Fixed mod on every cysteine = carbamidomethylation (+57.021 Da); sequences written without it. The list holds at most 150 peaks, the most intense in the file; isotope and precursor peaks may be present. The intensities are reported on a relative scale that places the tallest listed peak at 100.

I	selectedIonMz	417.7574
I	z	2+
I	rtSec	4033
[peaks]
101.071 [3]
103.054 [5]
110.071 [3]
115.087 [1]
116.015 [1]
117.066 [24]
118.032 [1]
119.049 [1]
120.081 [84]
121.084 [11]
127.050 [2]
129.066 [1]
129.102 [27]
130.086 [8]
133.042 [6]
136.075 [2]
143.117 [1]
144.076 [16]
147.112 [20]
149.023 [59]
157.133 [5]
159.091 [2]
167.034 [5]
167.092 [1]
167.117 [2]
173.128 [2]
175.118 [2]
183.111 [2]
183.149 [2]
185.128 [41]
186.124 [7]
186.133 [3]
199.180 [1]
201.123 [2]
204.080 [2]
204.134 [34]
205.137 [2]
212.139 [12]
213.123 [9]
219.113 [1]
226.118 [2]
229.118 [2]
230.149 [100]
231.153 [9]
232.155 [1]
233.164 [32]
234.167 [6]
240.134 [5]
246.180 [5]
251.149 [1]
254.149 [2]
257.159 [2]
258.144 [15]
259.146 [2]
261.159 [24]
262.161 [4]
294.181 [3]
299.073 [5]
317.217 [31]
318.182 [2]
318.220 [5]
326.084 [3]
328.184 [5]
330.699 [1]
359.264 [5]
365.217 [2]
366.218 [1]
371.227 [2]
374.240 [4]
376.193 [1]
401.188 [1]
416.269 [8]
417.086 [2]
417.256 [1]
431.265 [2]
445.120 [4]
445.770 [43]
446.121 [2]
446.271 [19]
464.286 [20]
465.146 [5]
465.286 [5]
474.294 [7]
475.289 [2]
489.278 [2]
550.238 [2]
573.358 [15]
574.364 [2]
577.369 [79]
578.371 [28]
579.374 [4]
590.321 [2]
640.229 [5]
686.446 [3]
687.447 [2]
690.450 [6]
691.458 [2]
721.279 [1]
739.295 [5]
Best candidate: KELLGFK
Est. probability: 35%
Runners-up: KEIIGFK, probability 35%
Mass alone cannot separate the I and L versions.
Peaks accounted for (best match):
- 120.081: imm F
- 121.084: imm F iso1
- 129.102: y1-H2O
- 130.086: y1-NH3
- 147.112: y1
- 230.149: a2
- 231.153: a2 iso1
- 232.155: a2 iso2
- 240.134: b2-H2O
- 258.144: b2
- 259.146: b2 iso1
- 294.181: y2
- 318.182: int(LGF)
- 371.227: b3
- 431.265: int(LLGF)
- 446.271: y4-H2O
- 464.286: y4
- 465.286: y4 iso1
- 577.369: y5
- 578.371: y5 iso1
- 579.374: y5 iso2

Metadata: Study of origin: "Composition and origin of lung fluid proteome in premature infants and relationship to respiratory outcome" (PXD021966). Source organism: Homo sapiens. Sample conditions: material: blood plasma; clinical group: intubated premature infant with lung injury. Enzyme: trypsin. For these measurements the instrument was Q Exactive and fragmentation was done by HCD.